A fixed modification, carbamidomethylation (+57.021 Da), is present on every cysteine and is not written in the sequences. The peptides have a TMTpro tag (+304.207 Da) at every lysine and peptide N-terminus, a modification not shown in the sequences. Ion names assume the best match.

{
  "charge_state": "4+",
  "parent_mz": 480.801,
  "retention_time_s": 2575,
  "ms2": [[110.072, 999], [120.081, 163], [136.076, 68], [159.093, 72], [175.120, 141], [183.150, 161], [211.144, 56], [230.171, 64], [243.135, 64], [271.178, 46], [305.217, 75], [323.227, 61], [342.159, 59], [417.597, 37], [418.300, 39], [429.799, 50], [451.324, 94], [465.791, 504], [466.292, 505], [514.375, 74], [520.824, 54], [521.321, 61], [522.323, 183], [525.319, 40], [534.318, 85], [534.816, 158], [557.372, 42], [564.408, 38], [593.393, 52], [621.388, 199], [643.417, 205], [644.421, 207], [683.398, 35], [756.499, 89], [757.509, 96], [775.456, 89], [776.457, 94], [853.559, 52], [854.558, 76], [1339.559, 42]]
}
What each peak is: 110.072 = imm. H, 175.120 = y1, 183.150 = internal PI-CO, 211.144 = internal PI, 243.135 = internal IE, 271.178 = y2-NH3, 305.217 = tag ion, 465.791 = b6++, 466.292 = b6++ 13C, 514.375 = y4, 525.319 = b7-H2O++, 534.318 = b7++, 557.372 = b2-NH3, 643.417 = y5, 756.499 = y6, 853.559 = y7
Call: RLLAGDHPIELLLR - good, 90%
Monoisotopic mass: 1919.1641 Da
Explained intensity: 60%
Bond coverage: 6 of 13
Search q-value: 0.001

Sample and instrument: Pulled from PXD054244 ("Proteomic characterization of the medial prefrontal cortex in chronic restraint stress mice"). The analysed material came from Mus musculus. The sample: material: medial prefrontal cortex. Proteins were subjected to digestion with trypsin. Tandem mass spectra were obtained on Orbitrap Fusion Lumos.